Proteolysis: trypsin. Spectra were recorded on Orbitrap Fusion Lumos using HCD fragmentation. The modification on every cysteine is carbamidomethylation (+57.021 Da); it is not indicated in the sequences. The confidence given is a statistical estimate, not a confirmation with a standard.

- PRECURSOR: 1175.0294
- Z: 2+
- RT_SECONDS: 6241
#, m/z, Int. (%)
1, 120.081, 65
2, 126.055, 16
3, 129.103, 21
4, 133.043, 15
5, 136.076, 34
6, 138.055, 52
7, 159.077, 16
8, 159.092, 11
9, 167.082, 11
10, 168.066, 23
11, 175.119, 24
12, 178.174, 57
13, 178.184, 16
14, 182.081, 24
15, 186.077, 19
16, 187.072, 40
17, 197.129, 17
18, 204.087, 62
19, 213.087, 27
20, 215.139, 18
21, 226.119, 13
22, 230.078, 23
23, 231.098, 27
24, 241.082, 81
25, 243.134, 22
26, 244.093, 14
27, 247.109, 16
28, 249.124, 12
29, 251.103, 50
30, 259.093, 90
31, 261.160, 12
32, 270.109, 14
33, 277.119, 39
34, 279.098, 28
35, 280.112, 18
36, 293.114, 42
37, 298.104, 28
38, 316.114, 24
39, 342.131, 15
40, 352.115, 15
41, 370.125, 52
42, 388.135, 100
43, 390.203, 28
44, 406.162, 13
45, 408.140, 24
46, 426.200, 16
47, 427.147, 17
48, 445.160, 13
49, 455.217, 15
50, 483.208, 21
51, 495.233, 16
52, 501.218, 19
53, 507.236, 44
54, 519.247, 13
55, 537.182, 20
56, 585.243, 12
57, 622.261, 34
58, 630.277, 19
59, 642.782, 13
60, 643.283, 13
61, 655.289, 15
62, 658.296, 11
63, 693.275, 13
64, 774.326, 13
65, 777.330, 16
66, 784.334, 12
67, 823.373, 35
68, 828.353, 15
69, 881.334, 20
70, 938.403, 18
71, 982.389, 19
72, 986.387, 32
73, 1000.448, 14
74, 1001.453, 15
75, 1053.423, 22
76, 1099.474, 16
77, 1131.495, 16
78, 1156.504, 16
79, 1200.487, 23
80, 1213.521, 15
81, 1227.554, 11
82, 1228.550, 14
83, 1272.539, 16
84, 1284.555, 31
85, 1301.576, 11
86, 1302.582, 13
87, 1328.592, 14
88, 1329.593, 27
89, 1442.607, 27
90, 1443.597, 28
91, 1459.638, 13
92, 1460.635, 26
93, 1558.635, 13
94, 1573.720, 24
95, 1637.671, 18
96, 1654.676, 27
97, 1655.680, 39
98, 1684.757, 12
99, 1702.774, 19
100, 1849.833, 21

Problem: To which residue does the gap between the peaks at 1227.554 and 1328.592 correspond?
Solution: Difference 101.038, in line with threonine (T) (residue mass 101.048).

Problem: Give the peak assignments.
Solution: 823.373 is y6; 938.403 is y7; 1156.504 is y9; 1227.554 is y10; 1328.592 is y11; 1459.638 is y12; 259.093 is b2; 388.135 is b3; 501.218 is b4; 777.330 is b6; 1442.607 is y12-NH3; 241.082 is b2-H2O; 370.125 is b3-H2O; 483.208 is b4-H2O; 630.277 is b5-H2O; 231.098 is a2; 390.203 is internal EIF; 495.233 is internal DHNK; 519.247 is internal EEIF; 120.081 is imm(F); 136.076 is imm(Y); 1228.550 is y10 M+1; 1443.597 is y12-NH3 M+1

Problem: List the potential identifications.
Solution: EEEIFELMTAFADHNKDYF [99%]

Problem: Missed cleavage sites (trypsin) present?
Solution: Uncut after K16; total 1.

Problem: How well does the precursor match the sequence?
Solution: From the calculated m/z, 1175.0226, an error of +5.8 ppm follows.

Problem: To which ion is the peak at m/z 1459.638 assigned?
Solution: m/z 1459.638 is assigned as y12, that is, the last 12 residues (MTAFADHNKDYF), charge 1+.

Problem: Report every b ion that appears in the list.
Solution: b2, b3, b4 and b6.